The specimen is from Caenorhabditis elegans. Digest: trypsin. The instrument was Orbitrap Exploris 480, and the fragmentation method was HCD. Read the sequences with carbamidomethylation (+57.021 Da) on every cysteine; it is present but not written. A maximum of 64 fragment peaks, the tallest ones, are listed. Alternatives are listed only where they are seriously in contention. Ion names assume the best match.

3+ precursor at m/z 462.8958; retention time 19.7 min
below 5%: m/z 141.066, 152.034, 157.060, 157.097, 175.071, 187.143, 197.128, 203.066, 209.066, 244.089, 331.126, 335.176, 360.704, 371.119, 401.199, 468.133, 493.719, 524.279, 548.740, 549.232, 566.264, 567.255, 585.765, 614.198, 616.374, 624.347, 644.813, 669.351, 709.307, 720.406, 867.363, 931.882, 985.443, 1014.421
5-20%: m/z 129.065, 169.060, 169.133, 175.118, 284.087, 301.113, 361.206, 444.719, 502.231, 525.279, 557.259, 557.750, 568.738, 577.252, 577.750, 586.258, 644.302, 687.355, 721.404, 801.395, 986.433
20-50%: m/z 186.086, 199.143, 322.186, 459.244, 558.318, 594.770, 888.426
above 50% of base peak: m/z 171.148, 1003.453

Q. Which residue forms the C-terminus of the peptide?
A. R, that is, arginine.

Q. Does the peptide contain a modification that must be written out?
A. No reportable modification.

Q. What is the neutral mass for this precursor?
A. Mass (neutral) 1385.666 Da, computed as (m/z − 1.00728) × 3.

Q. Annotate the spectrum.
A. 175.12 (y1 +R), 322.19 (y2 +F), 459.24 (y3 +H), 687.36 (y5 +EV), 801.40 (y6 +N), 401.20 (y6^2), 888.43 (y7 +S), 444.72 (y7^2), 1003.45 (y8 +D), 502.23 (y8^2), 566.26 (y9^2 +Q), 594.77 (y10^2 +G), 644.30 (y11^2 +V), 199.14 (b2 +VV), 335.18 (y5-H2O^2), 985.44 (y8-H2O), 986.43 (y8-NH3), 493.72 (y8-NH3^2), 557.26 (y9-H2O^2), 557.75 (y9-NH3^2), 585.77 (y10-H2O^2), 586.26 (y10-NH3^2), 171.15 (a2), 157.10 (internal VG), 175.07 (internal DS-CO), 186.09 (internal GQ), 203.07 (internal DS), 244.09 (internal QD), 301.11 (internal GQD)

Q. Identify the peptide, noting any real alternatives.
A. VVGQDSNEVHFR
Estimated probability: 0.99
Close rivals: n/a